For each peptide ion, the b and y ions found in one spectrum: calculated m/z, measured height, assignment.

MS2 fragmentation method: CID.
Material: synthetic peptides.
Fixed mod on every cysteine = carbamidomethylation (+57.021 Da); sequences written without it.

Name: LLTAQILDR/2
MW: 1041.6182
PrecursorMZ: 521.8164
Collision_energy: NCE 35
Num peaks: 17
175.119 4 y1
227.175 25 b2
290.146 16 y2
322.690 1 y5^2+
328.223 8 b3
403.230 14 y3
408.732 11 y7^2+
465.274 2 y8^2+
516.314 12 y4
527.319 1 b5
640.403 9 b6
644.373 18 y5
715.410 15 y6
753.487 12 b7
816.457 100 y7
868.514 4 b8
929.541 2 y8

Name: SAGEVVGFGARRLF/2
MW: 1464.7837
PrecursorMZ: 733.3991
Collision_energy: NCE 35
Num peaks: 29
216.098 1 b3
279.170 1 y2
345.140 11 b4
435.271 14 y3
444.209 11 b5
462.264 9 y8^2+
511.798 9 y9^2+
516.267 2 b11^2+
543.277 9 b6
561.333 100 y10^2+
591.373 2 y4
594.318 72 b12^2+
600.299 5 b7
625.854 5 y11^2+
650.860 25 b13^2+
654.365 20 y12^2+
662.410 6 y5
689.883 16 y13^2+
719.431 8 y6
747.367 3 b8
804.389 1 b9
866.500 3 y7
875.426 3 b10
923.521 28 y8
1022.589 5 y9
1031.527 10 b11
1121.658 2 y10
1307.722 1 y12
1378.759 1 y13

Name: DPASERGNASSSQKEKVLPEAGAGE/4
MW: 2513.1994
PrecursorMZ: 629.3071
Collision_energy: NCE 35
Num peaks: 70
205.082 6 y2
213.087 2 b2
276.119 2 y3
284.124 4 b3
333.140 2 y4
357.164 1 b7^2+
371.156 3 b4
404.178 3 y5
414.186 2 b8^2+
449.704 5 b9^2+
472.555 1 b14^3+
481.588 1 y14^3+
493.220 3 b10^2+
500.199 3 b5
510.598 1 y15^3+
515.569 4 b15^3+
533.220 3 y6
536.736 3 b11^2+
539.609 2 y16^3+
550.285 2 y11^2+
558.268 6 b16^3+
563.288 3 y17^3+
580.252 5 b12^2+
591.290 13 b17^3+
601.302 10 y18^3+
614.333 5 y12^2+
620.310 29 y19^3+
628.985 1 b18^3+
644.282 2 b13^2+
656.300 2 b6
661.336 1 b19^3+
672.343 3 y20^3+
678.362 1 y13^2+
704.350 11 b20^3+
708.329 2 b14^2+
713.321 2 b7
715.357 15 y21^3+
721.878 16 y14^2+
728.029 15 b21^3+
743.357 5 y8
744.368 40 y22^3+
747.036 16 b22^3+
768.047 28 y23^3+
770.716 100 b23^3+
772.850 6 b15^2+
789.723 49 b24^3+
800.398 2 y24^3+
808.910 5 y16^2+
827.364 3 b8
836.898 4 b16^2+
842.425 2 y9
844.429 3 y17^2+
886.432 3 b17^2+
898.401 3 b9
901.450 2 y18^2+
929.961 1 y19^2+
942.974 2 b18^2+
970.520 1 y10
985.433 2 b10
991.500 1 b19^2+
1008.011 1 y20^2+
1072.465 2 b11
1072.533 2 y21^2+
1091.540 1 b21^2+
1099.563 1 y11
1151.567 1 y23^2+
1155.570 1 b23^2+
1159.497 1 b12
1227.658 1 y12
1287.556 1 b13

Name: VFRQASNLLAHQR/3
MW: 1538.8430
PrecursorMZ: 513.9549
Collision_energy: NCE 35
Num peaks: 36
175.119 16 y1
202.126 2 b3^2+
220.622 16 y3^2+
247.144 3 b2
256.140 16 y4^2+
266.156 2 b4^2+
301.674 2 b5^2+
303.178 29 y2
312.682 23 y5^2+
345.190 3 b6^2+
369.224 13 y6^2+
402.212 17 b7^2+
403.245 9 b3
426.246 7 y7^2+
440.236 84 y3
458.754 40 b8^2+
469.762 7 y8^2+
505.281 35 y9^2+
511.274 6 y4
531.304 3 b4
550.814 5 b10^2+
569.310 4 y10^2+
602.341 13 b5
619.344 16 b11^2+
624.358 100 y5
647.360 9 y11^2+
683.373 15 b12^2+
689.373 12 b6
720.895 8 y12^2+
737.442 10 y6
803.416 41 b7
851.485 4 y7
916.500 44 b8
938.517 1 y8
1029.584 7 b9
1100.621 8 b10

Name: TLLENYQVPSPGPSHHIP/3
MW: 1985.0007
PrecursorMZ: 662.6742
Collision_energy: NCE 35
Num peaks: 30
215.139 28 b2
229.155 1 y2
328.223 13 b3
344.182 2 y6^2+
366.214 1 y3
372.693 1 y7^2+
421.219 24 y8^2+
457.266 9 b4
464.735 3 y9^2+
503.272 1 y4
513.262 100 y10^2+
562.796 34 y11^2+
571.309 4 b5
590.305 1 y5
626.825 34 y12^2+
687.357 2 y6
708.357 29 y13^2+
734.372 6 b6
744.379 2 y7
810.904 1 b15^2+
841.432 13 y8
862.430 12 b7
879.434 5 b16^2+
928.464 3 y9
935.976 49 b17^2+
961.499 22 b8
1025.516 26 y10
1058.552 1 b9
1124.585 1 y11
1145.584 4 b10

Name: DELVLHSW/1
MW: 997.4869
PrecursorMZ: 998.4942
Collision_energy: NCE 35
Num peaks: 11
292.129 2 y2
358.161 9 b3
429.188 34 y3
457.229 9 b4
542.272 24 y4
570.313 15 b5
641.341 8 y5
707.372 83 b6
754.425 13 y6
794.404 100 b7
883.467 16 y7

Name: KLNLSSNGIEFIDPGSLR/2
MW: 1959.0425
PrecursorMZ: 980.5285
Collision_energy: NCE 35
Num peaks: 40
288.203 1 y2
356.229 1 b3
375.235 1 y3
432.257 1 y4
464.267 1 b9^2+
469.313 2 b4
517.269 1 y9^2+
528.788 2 b10^2+
529.309 100 y5
556.345 1 b5
602.322 1 y11^2+
643.377 1 b6
644.336 7 y6
658.864 1 b12^2+
716.378 1 b13^2+
746.376 1 y14^2+
757.420 4 y7
793.415 1 b15^2+
814.442 1 b8
836.931 1 b16^2+
893.473 1 b17^2+
904.489 6 y8
916.481 3 y17^2+
927.526 6 b9
1033.531 9 y9
1056.568 5 b10
1146.615 2 y10
1203.637 6 y11
1316.721 8 b12
1317.680 7 y12
1404.712 4 y13
1431.748 84 b13
1491.744 5 y14
1528.801 1 b14
1585.822 1 b15
1604.828 2 y15
1672.854 1 b16
1718.871 1 y16
1785.938 1 b17
1831.955 1 y17

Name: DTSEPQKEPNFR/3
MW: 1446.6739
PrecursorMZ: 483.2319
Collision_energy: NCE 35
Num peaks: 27
175.119 4 y1
217.082 16 b2
267.145 27 y4^2+
304.114 2 b3
322.187 16 y2
331.666 2 y5^2+
393.685 2 b7^2+
395.714 7 y6^2+
433.157 12 b4
436.230 4 y3
458.206 41 b8^2+
459.743 3 y7^2+
506.733 1 b9^2+
508.270 100 y8^2+
530.209 1 b5
533.283 49 y4
563.754 9 b10^2+
572.791 17 y9^2+
616.307 88 y10^2+
637.288 2 b11^2+
658.268 5 b6
662.326 4 y5
666.831 2 y11^2+
786.363 3 b7
790.421 1 y6
915.405 7 b8
918.479 1 y7

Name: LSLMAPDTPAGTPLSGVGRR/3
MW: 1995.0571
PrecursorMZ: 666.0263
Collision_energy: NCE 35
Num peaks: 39
194.624 1 y3^2+
201.123 1 b2
244.159 1 y4^2+
314.207 3 b3
316.185 1 y6^2+
331.220 1 y2
388.242 1 y3
421.254 1 y8^2+
445.248 2 b4
487.310 1 y4
500.288 1 y10^2+
516.285 9 b5
544.331 1 y5
584.333 2 y12^2+
613.338 1 b6
631.363 1 y6
634.857 7 y13^2+
692.371 1 y14^2+
728.365 1 b7
740.897 100 y15^2+
744.448 1 y7
776.416 35 y16^2+
829.412 1 b8
841.500 1 y8
841.936 21 y17^2+
898.478 6 y18^2+
911.480 1 b19^2+
926.465 1 b9
941.994 3 y19^2+
942.548 3 y9
997.502 1 b10
999.569 1 y10
1054.524 1 b11
1070.607 1 y11
1155.571 1 b12
1167.659 1 y12
1268.707 1 y13
1480.787 1 y15
1608.830 1 b17

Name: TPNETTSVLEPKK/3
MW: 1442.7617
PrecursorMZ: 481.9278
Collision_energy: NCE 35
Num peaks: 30
138.108 1 y2^2+
147.113 2 y1
186.634 2 y3^2+
199.108 11 b2
251.155 1 y4^2+
275.208 2 y2
307.697 22 y5^2+
313.151 2 b3
357.231 18 y6^2+
372.261 56 y3
400.747 11 y7^2+
442.193 14 b4
451.271 8 y8^2+
501.303 41 y4
543.241 5 b5
566.316 12 y10^2+
614.387 94 y5
623.338 100 y11^2+
644.289 5 b6
649.335 3 b12^2+
671.864 53 y12^2+
713.456 46 y6
731.321 20 b7
800.488 8 y7
830.389 26 b8
901.535 2 y8
943.473 5 b9
1002.583 2 y9
1072.516 4 b10
1131.626 1 y10

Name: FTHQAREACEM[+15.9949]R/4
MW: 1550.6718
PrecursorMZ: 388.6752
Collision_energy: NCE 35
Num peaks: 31
161.581 1 y2^2+
175.119 5 y1
193.595 3 b3^2+
226.102 1 y3^2+
249.123 3 b2
306.117 3 y4^2+
314.491 3 b8^3+
322.154 23 y2
323.141 4 y7^3+
371.193 4 b6^2+
386.182 1 b3
406.157 1 y6^2+
435.193 18 y10^3+
435.714 9 b7^2+
451.197 32 y3
459.861 5 b11^3+
468.875 100 y11^3+
471.233 25 b8^2+
484.208 4 y7^2+
514.241 1 b4
519.726 7 y8^2+
551.248 31 b9^2+
583.756 9 y9^2+
611.228 1 y4
615.770 4 b10^2+
682.265 1 y5
689.287 1 b11^2+
741.379 1 b6
811.307 1 y6
870.422 1 b7
941.459 1 b8

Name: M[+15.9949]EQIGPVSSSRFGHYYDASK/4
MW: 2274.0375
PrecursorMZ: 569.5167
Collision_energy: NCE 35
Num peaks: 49
210.608 1 y4^2+
234.145 2 y2
277.085 11 b2
292.140 1 y5^2+
295.136 1 y7^3+
305.182 11 y3
314.143 1 y8^3+
363.166 1 y9^3+
373.671 3 y6^2+
405.144 20 b3
415.200 2 y10^3+
420.209 6 y4
442.201 5 y7^2+
444.211 3 y11^3+
470.712 2 y8^2+
473.221 7 y12^3+
502.232 28 y13^3+
510.577 7 b14^3+
518.228 18 b4
535.255 12 y14^3+
544.246 8 y9^2+
575.249 9 b5
583.272 8 y5
594.788 2 b11^2+
619.286 3 b16^3+
622.296 4 y10^2+
624.308 73 y17^3+
657.628 10 b17^3+
665.812 6 y11^2+
666.994 14 y18^3+
672.302 6 b6
681.307 7 b18^3+
709.328 27 y12^2+
746.336 13 y6
752.844 100 y13^2+
765.362 7 b14^2+
771.371 5 b7
802.379 20 y14^2+
846.894 1 b15^2+
850.905 11 y15^2+
858.403 1 b8
879.416 16 y16^2+
883.394 1 y7
928.425 1 b16^2+
935.958 4 y17^2+
940.416 1 y8
945.435 1 b9
999.987 1 y18^2+
1087.484 1 y9

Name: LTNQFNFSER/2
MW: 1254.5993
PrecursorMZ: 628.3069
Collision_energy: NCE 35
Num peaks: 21
175.119 1 y1
215.139 7 b2
304.162 8 y2
329.182 19 b3
391.194 35 y3
400.190 1 y6^2+
457.241 22 b4
464.220 3 y7^2+
521.241 100 y8^2+
538.262 26 y4
571.765 19 y9^2+
604.309 24 b5
652.305 56 y5
718.352 8 b6
799.373 79 y6
865.420 8 b7
927.432 19 y7
952.452 2 b8
1041.475 38 y8
1081.495 4 b9
1142.522 2 y9